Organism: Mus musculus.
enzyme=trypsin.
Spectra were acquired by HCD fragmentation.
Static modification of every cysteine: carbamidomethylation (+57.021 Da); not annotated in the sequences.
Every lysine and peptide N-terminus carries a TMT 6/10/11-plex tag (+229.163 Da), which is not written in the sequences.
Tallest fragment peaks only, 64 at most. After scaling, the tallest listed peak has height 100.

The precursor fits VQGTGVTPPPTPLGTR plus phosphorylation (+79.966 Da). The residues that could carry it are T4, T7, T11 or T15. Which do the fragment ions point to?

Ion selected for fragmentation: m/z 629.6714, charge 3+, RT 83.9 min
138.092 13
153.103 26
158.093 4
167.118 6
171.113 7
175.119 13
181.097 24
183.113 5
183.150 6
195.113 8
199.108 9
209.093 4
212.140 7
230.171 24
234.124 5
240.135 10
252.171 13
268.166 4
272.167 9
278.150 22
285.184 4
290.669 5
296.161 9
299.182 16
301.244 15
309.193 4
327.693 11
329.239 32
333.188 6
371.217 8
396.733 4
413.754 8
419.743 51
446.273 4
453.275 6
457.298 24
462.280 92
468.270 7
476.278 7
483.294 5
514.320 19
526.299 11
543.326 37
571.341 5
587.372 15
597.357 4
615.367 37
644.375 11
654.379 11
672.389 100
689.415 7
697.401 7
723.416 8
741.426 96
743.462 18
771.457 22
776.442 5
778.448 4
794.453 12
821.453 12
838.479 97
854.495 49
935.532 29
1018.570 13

A modification at T7 accounts for b4 at 615.367, b5 at 672.389 and b6 at 771.457, whereas one at T4 does not. The modification must be on T7, not on T11, to fit y8++ at 419.743, y7 at 741.426 and y8 at 838.479. A modification at T7 accounts for y8++ at 419.743, y7 at 741.426 and y8 at 838.479, whereas one at T15 does not. The modification is assigned to T7: VQGTGVT[+79.9663]PPPTPLGTR.

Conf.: firm, 99%
What each peak is: 158.09 (y1-NH3), 167.12 (int(PP-CO)), 171.11 (int(LG)), 175.12 (y1), 181.10 (int(PT-H2O)), 195.11 (int(PP)), 199.11 (int(PT)), 230.17 (whole tag), 268.17 (int(PLG)), 272.17 (y5++), 278.15 (int(PPT-H2O)), 296.16 (int(PPT)), 301.24 (a1), 329.24 (b1), 333.19 (y3), 371.22 (y7++), 419.74 (y8++), 446.27 (y4), 457.30 (b2), 468.27 (y9++), 514.32 (b3), 526.30 (y5-NH3), 543.33 (y5), 587.37 (a4), 597.36 (b4-H2O), 615.37 (b4), 644.38 (y6), 654.38 (b5-H2O), 672.39 (b5), 723.42 (y7-H2O), 741.43 (y7), 743.46 (a6), 771.46 (b6), 821.45 (y8-NH3), 838.48 (y8), 854.50 (b7-H3PO4), 935.53 (y9), 1018.57 (y10-H3PO4)